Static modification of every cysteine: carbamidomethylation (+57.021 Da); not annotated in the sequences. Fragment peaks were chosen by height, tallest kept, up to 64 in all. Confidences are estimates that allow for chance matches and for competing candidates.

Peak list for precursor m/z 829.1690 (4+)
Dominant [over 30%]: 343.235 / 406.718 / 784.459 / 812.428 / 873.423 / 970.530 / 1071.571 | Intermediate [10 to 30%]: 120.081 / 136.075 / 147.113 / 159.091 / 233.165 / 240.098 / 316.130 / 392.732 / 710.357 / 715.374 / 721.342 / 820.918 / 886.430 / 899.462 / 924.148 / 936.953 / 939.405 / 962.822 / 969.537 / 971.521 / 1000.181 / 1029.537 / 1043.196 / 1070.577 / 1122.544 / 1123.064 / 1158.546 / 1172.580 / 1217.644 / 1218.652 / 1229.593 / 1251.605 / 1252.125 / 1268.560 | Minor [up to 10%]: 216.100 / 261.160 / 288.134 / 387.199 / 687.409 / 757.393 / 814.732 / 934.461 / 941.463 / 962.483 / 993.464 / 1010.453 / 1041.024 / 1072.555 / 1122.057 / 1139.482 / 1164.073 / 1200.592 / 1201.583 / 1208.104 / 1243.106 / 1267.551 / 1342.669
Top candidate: WELDGRPLSSDPVSRPVTSYTASPPDNTIR
ID confidence: 0.90
Chemical formula: C144H225N41O49
Calculated mass: 3312.6375 Da
Precursor error: +2.8 ppm
Protein match: Putative thiosulfate sulfurtransferase (cysA1, P9WHF9)
Organism: Mycobacterium tuberculosis
Precursor neutral mass: 3312.647 Da
Order not shown by the fragments: G5-D11, P12-Y20, P25-R30
Peak annotations: 136.075 immonium Y | 159.091 immonium W | 288.134 a2 | 316.130 b2 | 406.718 y7(2+) | 715.374 y6 | 812.428 y7 | 899.462 y8 | 924.148 y26(3+) | 962.483 y27(3+) | 962.822 y27(3+) iso1 | 1000.181 y28(3+) | 1029.537 y19(2+) | 1043.196 y29(3+) | 1122.057 b20(2+) | 1164.073 b21-NH3(2+) | 1172.580 b21(2+) | 1208.104 b22(2+) | 1243.106 b23-NH3(2+)
Probable co-eluting peptide: FLSQNMM(ox)AAEQFTGQPGSTVPVK, 3+, precursor 828.74. Ions: 147.113 y1 | 261.160 b2 | 343.235 y3 | 687.409 y7 | 784.459 y8 | 939.405 b8 | 969.537 y10 | 1139.482 b10 | 1267.551 b11

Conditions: The biological material was derived from Mycobacterium tuberculosis H37Rv. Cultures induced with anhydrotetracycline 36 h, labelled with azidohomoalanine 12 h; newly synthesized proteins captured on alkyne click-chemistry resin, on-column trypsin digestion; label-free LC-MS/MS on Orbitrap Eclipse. Protein cleavage by trypsin. Instrument = Orbitrap Eclipse.